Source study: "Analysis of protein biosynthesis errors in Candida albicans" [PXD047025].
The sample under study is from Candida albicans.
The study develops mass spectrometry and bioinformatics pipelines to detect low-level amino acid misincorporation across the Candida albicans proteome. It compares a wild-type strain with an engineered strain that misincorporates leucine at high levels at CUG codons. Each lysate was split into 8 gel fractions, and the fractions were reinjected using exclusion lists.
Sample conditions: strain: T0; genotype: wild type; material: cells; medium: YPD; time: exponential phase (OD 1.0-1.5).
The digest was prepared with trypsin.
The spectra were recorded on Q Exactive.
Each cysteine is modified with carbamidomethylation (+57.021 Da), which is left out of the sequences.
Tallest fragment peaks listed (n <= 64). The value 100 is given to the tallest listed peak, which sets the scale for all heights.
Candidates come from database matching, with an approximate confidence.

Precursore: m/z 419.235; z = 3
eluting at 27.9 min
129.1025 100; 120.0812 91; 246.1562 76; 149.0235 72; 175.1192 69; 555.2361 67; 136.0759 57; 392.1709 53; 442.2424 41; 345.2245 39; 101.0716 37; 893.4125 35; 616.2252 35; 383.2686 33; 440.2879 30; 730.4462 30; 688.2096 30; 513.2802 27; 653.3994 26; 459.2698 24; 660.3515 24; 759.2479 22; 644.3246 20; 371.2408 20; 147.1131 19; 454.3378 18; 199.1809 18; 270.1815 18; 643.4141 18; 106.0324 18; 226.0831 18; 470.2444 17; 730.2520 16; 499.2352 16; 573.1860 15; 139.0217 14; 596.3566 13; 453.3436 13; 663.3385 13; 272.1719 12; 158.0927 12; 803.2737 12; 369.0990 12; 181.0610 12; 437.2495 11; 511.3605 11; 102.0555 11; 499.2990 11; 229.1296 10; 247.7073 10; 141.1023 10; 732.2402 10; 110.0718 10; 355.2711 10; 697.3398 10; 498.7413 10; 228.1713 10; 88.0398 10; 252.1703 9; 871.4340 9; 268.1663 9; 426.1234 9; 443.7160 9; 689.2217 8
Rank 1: FLRENPNIPR
Match probability: 98%
Not ruled out: none found
Modifications: none
Molecular formula: C56H90N18O15
Theoretical neutral mass: 1254.6833 Da
Matched intensity: 16%
Bonds covered: 5 of 9
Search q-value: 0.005
Organism: Candida albicans
Residues whose order the peaks leave open: F1-N5
Annotated peaks:
129.1025 100 [unassigned]; 120.0812 91 [immonium F]; 246.1562 76 [unassigned]; 149.0235 72 [unassigned]; 175.1192 69 [y1]; 555.2361 67 [unassigned]; 136.0759 57 [unassigned]; 392.1709 53 [unassigned]; 442.2424 41 [unassigned]; 345.2245 39 [unassigned]; 101.0716 37 [unassigned]; 893.4125 35 [unassigned]; 616.2252 35 [unassigned]; 383.2686 33 [unassigned]; 440.2879 30 [unassigned]; 730.4462 30 [unassigned]; 688.2096 30 [unassigned]; 513.2802 27 [unassigned]; 653.3994 26 [unassigned]; 459.2698 24 [unassigned]; 660.3515 24 [b5]; 759.2479 22 [unassigned]; 644.3246 20 [unassigned]; 371.2408 20 [unassigned]; 147.1131 19 [unassigned]; 454.3378 18 [unassigned]; 199.1809 18 [unassigned]; 270.1815 18 [unassigned]; 643.4141 18 [unassigned]; 106.0324 18 [unassigned]; 226.0831 18 [unassigned]; 470.2444 17 [unassigned]; 730.2520 16 [unassigned]; 499.2352 16 [unassigned]; 573.1860 15 [unassigned]; 139.0217 14 [unassigned]; 596.3566 13 [y5]; 453.3436 13 [unassigned]; 663.3385 13 [unassigned]; 272.1719 12 [y2]; 158.0927 12 [y1-NH3]; 803.2737 12 [unassigned]; 369.0990 12 [unassigned]; 181.0610 12 [unassigned]; 437.2495 11 [unassigned]; 511.3605 11 [unassigned]; 102.0555 11 [immonium E]; 499.2990 11 [y4]; 229.1296 10 [unassigned]; 247.7073 10 [unassigned]; 141.1023 10 [unassigned]; 732.2402 10 [unassigned]; 110.0718 10 [unassigned]; 355.2711 10 [unassigned]; 697.3398 10 [unassigned]; 498.7413 10 [unassigned]; 228.1713 10 [unassigned]; 88.0398 10 [unassigned]; 252.1703 9 [unassigned]; 871.4340 9 [b7]; 268.1663 9 [unassigned]; 426.1234 9 [unassigned]; 443.7160 9 [unassigned]; 689.2217 8 [unassigned]